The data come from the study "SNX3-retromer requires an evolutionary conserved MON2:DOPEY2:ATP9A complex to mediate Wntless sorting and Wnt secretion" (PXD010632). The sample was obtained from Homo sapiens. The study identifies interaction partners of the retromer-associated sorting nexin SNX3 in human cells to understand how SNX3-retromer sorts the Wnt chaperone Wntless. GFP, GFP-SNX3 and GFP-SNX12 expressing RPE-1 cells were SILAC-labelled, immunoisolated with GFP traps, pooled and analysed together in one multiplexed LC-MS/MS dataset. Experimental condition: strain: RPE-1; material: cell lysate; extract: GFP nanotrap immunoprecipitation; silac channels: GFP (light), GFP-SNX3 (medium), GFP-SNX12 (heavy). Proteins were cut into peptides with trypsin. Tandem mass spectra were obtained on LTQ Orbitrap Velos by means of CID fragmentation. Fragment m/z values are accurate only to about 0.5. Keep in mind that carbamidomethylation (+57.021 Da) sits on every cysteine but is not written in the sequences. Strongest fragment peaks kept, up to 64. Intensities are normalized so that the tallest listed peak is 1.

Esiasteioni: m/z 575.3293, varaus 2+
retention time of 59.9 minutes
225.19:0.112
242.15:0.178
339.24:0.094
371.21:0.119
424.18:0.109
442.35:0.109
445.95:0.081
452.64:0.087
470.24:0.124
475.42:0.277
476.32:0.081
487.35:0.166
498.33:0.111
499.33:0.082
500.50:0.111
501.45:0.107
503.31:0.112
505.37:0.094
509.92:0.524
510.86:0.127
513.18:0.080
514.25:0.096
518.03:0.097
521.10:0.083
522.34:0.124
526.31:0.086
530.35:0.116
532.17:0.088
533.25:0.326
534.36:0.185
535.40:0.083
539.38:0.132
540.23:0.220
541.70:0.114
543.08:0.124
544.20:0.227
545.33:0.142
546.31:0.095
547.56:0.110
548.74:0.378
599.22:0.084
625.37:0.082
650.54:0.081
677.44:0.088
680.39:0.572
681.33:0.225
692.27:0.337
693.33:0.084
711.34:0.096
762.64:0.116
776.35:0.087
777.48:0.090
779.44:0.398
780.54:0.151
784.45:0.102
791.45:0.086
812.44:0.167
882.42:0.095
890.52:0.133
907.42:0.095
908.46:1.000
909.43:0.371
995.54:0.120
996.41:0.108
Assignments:
339.24: y3 +AIK(+8.01)
476.32: y4 +H
533.25: y5 +G
680.39: y6 +F
779.44: y7 +V
908.46: y8 +E
242.15: b2 +LQ
371.21: b3 +E
470.24: b4 +V
882.42: b8
995.54: b9 +I
890.52: y8-H2O
509.92: y9-H2O 2+
225.19: b2-NH3
681.33: y6 13C
780.54: y7 13C
909.43: y8 13C
Suggested sequence: LQEVFGHAIK(+8.01)
ID confidence: 99%
PTMs: a heavy SILAC label on K10 | Chemical formula: C47[13C]6H84N12[15N]2O14 | Error: +0.6 ppm | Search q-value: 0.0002